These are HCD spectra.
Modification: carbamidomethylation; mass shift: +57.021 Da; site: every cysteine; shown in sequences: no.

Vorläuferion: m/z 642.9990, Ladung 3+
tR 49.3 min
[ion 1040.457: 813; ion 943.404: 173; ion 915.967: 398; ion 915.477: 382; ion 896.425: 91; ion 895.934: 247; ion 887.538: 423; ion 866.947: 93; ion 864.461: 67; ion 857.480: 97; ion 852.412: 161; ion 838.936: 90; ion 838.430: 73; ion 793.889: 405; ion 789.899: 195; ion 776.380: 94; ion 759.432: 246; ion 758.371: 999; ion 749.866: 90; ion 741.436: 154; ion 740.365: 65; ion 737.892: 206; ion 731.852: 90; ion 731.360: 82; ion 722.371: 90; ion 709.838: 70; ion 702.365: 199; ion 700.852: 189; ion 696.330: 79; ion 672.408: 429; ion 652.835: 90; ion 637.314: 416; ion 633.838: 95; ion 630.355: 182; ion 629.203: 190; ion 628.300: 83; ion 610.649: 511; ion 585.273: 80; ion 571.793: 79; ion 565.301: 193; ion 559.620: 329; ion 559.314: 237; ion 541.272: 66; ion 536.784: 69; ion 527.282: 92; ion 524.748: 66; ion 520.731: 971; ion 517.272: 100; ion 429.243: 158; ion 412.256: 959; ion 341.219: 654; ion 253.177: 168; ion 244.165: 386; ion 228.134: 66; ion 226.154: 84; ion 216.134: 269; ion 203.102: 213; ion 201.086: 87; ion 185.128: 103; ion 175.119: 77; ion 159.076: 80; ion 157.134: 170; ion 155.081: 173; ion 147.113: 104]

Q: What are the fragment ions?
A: 147.11 y1 +K | 244.17 y2 +P | 341.22 y3 +P | 412.26 y4 +A | 527.28 y5 +D | 943.40 y9 | 1040.46 y10 +P | 520.73 y10^2 | 628.30 y12^2 +SK | 789.90 y15^2 +PLL | 838.43 y16^2 +P | 866.95 y17^2 +G | 915.48 y18^2 +P | 610.65 y18^3 | 672.41 b7 | 759.43 b8 +S | 887.54 b9 +K | 700.85 b14^2 | 758.37 b15^2 +D | 793.89 b16^2 +A | 226.15 y2-18 | 741.44 b8-18 | 749.87 b15-17^2 | 637.31 precursor-17^3 | 155.08 internal PG | 216.13 internal SK | 629.20 internal PGDEDD | 838.94 y16^2 13C

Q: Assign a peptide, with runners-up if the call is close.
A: PPGPPLLSKPGDEDDAPPK (confident)